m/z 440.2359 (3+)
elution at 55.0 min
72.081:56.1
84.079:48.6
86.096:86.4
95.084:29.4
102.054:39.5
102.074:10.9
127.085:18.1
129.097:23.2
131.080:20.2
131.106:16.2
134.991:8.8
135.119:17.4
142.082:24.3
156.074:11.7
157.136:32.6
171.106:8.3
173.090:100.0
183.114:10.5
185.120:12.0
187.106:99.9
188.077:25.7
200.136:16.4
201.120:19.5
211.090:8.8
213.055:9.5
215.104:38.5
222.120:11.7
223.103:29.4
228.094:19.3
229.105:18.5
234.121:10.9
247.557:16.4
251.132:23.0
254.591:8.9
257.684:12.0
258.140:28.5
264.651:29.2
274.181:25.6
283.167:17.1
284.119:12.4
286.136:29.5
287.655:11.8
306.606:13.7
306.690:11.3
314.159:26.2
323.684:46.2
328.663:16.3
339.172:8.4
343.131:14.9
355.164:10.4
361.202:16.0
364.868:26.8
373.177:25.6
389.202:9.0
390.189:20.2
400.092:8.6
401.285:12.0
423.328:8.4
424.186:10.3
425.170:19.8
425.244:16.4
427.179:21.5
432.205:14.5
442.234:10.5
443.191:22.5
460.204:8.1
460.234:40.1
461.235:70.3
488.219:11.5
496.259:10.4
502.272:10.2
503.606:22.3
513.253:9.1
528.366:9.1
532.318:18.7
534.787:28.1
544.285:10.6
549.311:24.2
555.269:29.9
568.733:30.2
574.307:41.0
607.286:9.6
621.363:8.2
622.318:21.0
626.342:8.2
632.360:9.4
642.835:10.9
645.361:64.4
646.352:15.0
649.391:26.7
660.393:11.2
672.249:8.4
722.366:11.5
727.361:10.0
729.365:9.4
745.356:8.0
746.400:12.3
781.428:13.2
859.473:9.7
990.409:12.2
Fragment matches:
imm. V 72.081
imm. K-NH3 84.079
imm. L/I 86.096
imm. E 102.054
a2+ 187.106
b2+ 215.104
y4-H2O++ 222.120
a3+ 258.140
b3+ 286.136
b4-H2O+ 355.164
b4+ 373.177
internal-SSIT 389.202
b5+ 460.204
y4+ 461.235
y11-NH3++ 544.285
b6-H2O+ 555.269
y6+ 645.361
b8-H2O+ 727.361
y7-NH3+ 729.365
y7+ 746.400
y8+ 859.473
Ranked matches:
#1 DVASSITAIANEK (near certain, 98%)
Theoretical neutral mass: 1317.6776 Da
Precursor mass error: +6.3 ppm
Explained intensity: 33%
Observed mass: 1317.686 Da

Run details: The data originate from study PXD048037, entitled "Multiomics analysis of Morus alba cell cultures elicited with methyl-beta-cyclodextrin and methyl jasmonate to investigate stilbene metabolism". Source species: Morus alba. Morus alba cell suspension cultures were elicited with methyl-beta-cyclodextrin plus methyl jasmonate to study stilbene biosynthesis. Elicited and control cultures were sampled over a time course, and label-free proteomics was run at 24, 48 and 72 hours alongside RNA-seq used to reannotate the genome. Digestion: trypsin. Instrument = 6550 iFunnel Q-TOF LC/MS; fragmentation = CID.